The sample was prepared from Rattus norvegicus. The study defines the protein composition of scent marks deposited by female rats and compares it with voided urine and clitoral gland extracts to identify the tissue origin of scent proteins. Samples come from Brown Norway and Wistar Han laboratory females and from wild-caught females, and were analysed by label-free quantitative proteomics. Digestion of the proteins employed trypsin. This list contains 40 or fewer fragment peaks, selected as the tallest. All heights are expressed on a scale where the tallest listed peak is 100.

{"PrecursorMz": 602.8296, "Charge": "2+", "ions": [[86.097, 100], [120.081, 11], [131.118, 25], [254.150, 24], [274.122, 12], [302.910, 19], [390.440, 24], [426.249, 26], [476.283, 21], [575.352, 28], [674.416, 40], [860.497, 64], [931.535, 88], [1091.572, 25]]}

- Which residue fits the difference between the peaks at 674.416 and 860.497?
  The match is tryptophan (W): gap 186.081, residue mass 186.079.

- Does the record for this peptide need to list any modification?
  Yes, it bears carbamidomethylation on C2.

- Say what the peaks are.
  y(4) = 476.283, y(5) = 575.352, y(6) = 674.416, y(7) = 860.497, y(8) = 931.535, y(9) = 1091.572, b(2) = 274.122, imm. L/I = 86.097

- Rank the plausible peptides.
  IC(+57.02)AWVVVTTR 99%